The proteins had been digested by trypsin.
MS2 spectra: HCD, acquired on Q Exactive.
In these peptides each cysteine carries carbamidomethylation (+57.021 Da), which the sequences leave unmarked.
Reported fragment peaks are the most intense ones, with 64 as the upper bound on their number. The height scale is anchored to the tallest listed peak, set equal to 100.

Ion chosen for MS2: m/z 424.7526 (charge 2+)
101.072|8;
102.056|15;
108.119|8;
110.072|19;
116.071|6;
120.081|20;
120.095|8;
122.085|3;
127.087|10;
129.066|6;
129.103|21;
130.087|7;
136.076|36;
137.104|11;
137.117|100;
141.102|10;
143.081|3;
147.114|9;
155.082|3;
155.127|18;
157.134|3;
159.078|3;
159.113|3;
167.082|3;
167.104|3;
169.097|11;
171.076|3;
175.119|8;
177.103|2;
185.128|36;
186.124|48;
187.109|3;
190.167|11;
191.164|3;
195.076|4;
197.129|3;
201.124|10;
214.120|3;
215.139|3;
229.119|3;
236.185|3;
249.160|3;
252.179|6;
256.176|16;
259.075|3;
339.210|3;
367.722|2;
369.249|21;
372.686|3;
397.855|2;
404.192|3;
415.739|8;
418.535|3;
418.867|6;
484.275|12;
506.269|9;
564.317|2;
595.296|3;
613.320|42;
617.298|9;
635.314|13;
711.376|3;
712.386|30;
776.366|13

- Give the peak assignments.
  185.128: y1, 369.249: y3, 484.275: y4, 613.320: y5, 712.386: y6, 236.185: b2, 102.056: imm. E

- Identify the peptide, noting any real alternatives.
  K[Label:13C(6)15N(2)]VEDLAR[Label:13C(6)15N(4)]
Reliability: 0.99

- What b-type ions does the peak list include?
  b2.

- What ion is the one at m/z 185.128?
  Identity of m/z 185.128: y1 - the last residue (R), charge 1+.

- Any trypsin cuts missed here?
  None were missed.